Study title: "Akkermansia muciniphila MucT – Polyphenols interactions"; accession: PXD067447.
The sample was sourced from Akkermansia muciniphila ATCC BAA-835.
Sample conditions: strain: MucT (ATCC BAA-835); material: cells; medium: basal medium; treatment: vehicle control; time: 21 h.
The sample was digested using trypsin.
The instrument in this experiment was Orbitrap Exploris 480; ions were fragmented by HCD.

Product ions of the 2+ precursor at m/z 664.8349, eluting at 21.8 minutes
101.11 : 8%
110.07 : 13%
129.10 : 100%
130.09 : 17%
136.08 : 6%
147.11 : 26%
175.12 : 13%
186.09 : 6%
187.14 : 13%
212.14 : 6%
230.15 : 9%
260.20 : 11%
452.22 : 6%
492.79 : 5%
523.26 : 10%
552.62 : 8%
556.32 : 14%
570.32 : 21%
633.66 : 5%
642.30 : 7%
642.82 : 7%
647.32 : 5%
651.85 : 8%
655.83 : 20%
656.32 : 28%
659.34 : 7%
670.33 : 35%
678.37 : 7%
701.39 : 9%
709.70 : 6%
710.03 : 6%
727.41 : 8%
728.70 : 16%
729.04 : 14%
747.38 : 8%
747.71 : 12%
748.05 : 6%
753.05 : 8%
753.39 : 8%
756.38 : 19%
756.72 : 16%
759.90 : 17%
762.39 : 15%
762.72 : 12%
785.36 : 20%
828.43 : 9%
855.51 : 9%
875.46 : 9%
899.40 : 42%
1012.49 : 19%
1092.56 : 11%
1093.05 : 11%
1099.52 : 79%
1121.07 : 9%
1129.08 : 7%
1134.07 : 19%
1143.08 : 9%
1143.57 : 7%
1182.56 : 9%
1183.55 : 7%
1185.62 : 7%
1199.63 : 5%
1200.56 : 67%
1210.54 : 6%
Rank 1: KTSLNDFANYR (confidence 0.99)
Formula: C58H89N17O19 | Calculated mass: 1327.6521 Da | Error: +2.4 ppm | Share of listed intensity explained: 41% | Bond coverage: 9 of 10 | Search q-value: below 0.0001 | Source protein: DNA topoisomerase (ATP-hydrolyzing) (Amuc_1286, B2URM6)
Assigned peaks: [(101.11, "a1"), (136.08, "Y immonium"), (175.12, "y1"), (186.09, "internal-AN"), (212.14, "b2-H2O"), (230.15, "b2"), (452.22, "y3"), (523.26, "y4"), (655.83, "p-H2O++"), (656.32, "p-NH3++"), (659.34, "b6"), (670.33, "y5"), (785.36, "y6"), (899.40, "y7"), (1012.49, "y8"), (1099.52, "y9"), (1182.56, "y10-H2O"), (1183.55, "y10-NH3"), (1200.56, "y10")]